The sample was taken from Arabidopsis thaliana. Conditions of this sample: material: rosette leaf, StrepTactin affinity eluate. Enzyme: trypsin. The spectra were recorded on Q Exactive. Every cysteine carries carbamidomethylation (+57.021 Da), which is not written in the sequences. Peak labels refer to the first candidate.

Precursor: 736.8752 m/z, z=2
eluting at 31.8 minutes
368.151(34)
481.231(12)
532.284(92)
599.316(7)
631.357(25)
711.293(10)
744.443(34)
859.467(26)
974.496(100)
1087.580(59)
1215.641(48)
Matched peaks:
532.28 y4
631.36 y5 +V
744.44 y6 +L
859.47 y7 +D
974.50 y8 +D
1087.58 y9 +I
1215.64 y10 +Q
599.32 y10-H2O++
711.29 b6-H2O
Candidate peptides:
1. EQQIDDLVPYPR: 99%
Modifications: none | Calculated monoisotopic mass: 1471.7307 Da | Error: +3.5 ppm | Share of listed intensity explained: 90% | Backbone bonds with an ion: 7 of 11 | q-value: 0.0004 | Neutral mass: 1471.736 Da